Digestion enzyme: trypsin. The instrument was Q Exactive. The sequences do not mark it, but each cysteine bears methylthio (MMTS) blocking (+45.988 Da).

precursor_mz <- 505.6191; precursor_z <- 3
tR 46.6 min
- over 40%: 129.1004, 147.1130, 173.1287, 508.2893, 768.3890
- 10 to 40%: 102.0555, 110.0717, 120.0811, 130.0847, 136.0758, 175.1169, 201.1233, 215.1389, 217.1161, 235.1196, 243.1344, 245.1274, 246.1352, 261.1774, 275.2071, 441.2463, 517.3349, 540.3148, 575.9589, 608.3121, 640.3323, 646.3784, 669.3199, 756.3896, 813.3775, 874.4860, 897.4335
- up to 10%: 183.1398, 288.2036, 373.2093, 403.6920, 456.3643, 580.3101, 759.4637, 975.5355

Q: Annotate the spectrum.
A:
y1 +K	147.1130
y2 +K	275.2071
y4 +EI	517.3349
y5 +E	646.3784
y6 +L	759.4637
y7 +D	874.4860
y8 +T	975.5355
b5	441.2463
b6 +V	540.3148
b8 +TD	756.3896
y1-NH3	130.0847
E immonium	102.0555

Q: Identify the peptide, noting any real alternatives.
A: {"KGPGTVTDLEEIKK": "99%"}

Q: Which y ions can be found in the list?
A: y1, y2, y4, y5, y6, y7 and y8.

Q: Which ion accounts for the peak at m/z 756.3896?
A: At m/z 756.3896 the ion is b8, which denotes the first 8 residues (KGPGTVTD), charge 1+.

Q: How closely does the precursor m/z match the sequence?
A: The calculated value is m/z 505.6190, and the resulting error is +0.2 ppm.